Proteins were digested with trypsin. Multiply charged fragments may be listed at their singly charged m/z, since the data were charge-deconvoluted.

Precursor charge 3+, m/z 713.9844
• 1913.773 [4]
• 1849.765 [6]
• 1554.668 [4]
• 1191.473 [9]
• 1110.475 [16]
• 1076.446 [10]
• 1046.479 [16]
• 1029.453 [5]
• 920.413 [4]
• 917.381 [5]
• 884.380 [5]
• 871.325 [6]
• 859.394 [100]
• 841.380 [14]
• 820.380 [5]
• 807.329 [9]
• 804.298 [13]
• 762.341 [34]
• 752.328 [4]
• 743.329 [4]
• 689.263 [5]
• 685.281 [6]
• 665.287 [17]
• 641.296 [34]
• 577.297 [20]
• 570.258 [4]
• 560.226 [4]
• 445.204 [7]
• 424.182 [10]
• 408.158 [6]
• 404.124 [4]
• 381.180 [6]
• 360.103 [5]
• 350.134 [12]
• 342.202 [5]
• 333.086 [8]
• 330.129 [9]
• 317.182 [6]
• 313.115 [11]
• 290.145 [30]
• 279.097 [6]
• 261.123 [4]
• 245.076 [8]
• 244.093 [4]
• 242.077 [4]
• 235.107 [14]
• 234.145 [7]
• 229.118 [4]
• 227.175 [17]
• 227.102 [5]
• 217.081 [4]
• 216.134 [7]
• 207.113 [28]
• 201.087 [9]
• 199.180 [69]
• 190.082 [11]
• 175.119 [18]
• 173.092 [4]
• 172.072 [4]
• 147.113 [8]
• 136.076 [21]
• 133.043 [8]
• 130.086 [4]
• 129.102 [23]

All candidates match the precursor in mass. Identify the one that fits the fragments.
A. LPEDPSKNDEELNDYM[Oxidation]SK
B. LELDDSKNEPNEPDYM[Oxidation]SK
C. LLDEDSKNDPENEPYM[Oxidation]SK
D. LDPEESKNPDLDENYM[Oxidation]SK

C, LLDEDSKNDPENEPYM[Oxidation]SK.

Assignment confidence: 0.99
Assignments:
y1 147.11
y2 234.15
y3 381.18
y5 641.30
y7 884.38
y9 1110.48
y13 1554.67
y16 1913.77
b2 227.18
b3 342.20
y1-H2O 129.10
y1-NH3 130.09
y2-H2O 216.13
y3-CH4SO 317.18
y5-CH4SO 577.30
y6-H2O 752.33
y7-CH4SO 820.38
y9-CH4SO 1046.48
y16-CH4SO 1849.77
a2 199.18
internal DED 360.10
internal PYM[Oxidation] 408.16
internal DSKN 445.20
Imm-Y 136.08